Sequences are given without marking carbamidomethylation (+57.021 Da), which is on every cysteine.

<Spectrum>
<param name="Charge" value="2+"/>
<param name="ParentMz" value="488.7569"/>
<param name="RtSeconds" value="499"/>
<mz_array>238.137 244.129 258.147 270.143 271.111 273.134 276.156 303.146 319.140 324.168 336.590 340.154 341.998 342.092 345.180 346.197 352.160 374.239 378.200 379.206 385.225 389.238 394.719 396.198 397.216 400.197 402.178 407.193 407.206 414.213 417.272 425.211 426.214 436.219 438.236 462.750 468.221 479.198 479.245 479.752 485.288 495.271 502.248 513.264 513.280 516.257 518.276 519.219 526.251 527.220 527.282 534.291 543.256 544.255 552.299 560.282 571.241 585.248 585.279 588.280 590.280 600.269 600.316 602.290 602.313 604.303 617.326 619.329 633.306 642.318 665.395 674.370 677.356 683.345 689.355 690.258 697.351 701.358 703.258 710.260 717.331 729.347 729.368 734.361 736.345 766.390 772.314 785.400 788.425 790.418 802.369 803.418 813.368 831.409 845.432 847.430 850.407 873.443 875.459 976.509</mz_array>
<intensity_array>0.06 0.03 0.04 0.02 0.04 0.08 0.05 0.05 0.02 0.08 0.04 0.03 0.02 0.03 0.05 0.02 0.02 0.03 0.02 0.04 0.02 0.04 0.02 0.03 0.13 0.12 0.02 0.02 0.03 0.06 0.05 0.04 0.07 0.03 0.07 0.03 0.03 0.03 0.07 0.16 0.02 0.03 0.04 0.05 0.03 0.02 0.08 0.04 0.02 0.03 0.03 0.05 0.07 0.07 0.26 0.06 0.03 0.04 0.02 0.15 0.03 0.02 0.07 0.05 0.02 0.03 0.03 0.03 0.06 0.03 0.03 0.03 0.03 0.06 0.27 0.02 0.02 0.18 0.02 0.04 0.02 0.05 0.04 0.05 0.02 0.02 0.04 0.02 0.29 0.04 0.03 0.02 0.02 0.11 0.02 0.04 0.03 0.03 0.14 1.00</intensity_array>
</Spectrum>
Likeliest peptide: TSVHYLEK
Chance of being right: 99%
Runners-up: none found
PTMs: none; Molecular formula: C44H69N11O14; Calculated mass: 975.5025 Da; Mass error: -3.4 ppm; Share of listed intensity explained: 57%; Bond coverage: 6 of 7; Order taken from the database: E7-K8
Explained peaks:
y2-H2O	258.147
b3-H2O	270.143
y2	276.156
SVH internal	324.168
y5(2+)	345.180
y3	389.238
y6(2+)	394.719
a4	397.216
VHY internal	400.197
b4-H2O	407.206
HYL internal	414.213
b4	425.211
y7(2+)	438.236
p-H2O(2+)	479.752
VHYL internal	513.280
y4-H2O	534.291
HYLE internal	543.256
y4	552.299
a5	560.282
b5	588.280
b6-H2O	683.345
y5	689.355
b6	701.358
y6	788.425
y7	875.459
p	976.509

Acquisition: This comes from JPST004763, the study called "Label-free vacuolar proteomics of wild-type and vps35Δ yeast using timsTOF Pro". Derived from Saccharomyces cerevisiae. The sample: strain: BY4741; material: isolated vacuoles; genotype: vps35 deletion; time: stationary phase. Proteins were subjected to digestion with trypsin. Measurements were performed with timsTOF Pro as the instrument.